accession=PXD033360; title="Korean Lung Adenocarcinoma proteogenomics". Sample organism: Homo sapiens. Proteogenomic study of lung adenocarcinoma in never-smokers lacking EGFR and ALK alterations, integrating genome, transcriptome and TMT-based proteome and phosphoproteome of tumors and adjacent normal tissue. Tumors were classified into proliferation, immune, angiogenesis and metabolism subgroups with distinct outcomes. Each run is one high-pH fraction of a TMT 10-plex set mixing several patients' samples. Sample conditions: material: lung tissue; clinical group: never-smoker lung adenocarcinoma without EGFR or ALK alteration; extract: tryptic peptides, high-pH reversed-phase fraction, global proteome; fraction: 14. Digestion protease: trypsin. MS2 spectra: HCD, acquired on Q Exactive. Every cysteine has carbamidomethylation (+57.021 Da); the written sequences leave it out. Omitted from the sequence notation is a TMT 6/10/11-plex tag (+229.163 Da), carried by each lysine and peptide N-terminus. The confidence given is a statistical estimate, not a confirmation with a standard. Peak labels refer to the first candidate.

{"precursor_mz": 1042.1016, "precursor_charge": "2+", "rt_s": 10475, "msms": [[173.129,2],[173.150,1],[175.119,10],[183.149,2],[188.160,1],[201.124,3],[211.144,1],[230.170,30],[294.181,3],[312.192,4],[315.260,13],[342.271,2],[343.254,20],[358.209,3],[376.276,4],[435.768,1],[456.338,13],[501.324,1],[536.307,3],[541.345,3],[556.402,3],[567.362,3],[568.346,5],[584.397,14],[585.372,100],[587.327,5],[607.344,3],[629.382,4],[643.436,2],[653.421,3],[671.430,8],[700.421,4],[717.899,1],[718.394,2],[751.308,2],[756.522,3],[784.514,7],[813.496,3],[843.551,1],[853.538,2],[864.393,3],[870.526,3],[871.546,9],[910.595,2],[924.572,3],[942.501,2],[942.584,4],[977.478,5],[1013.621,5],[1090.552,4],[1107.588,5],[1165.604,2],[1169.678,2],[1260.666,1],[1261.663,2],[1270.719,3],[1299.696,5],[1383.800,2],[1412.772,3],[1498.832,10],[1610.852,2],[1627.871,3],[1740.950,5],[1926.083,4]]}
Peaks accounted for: 173.129 int. SL-CO; 175.119 y1; 183.149 int. PL-CO; 201.124 int. SL; 211.144 int. PL; 230.170 cleaved tag; 294.181 int. PLT-H2O; 312.192 int. PLT; 315.260 a1; 343.254 b1; 358.209 y3-NH3; 456.338 b2; 556.402 a3; 568.346 y5-NH3; 584.397 b3; 585.372 y5; 643.436 a4; 653.421 b4-H2O; 671.430 b4; 756.522 a5; 784.514 b5; 843.551 a6; 853.538 b6-H2O; 871.546 b6; 924.572 b7-H2O; 942.584 b7; 1013.621 b8; 1270.719 b10; 1299.696 y12; 1383.800 b11; 1412.772 y13; 1498.832 b12; 1610.852 y15-NH3; 1627.871 y15; 1740.950 y16
Possible identities:
  ILQSLSAAQELDPLTVR (prob. 0.99)
Modifications: only the fixed ones
Formula: C89[13C]4H160N23[15N]O29
Bonds covered: 12 of 16
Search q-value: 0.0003
Species: Homo sapiens
Observed mass: 2082.189 Da
Residues whose order the peaks leave open: Q9-E10, P13-V16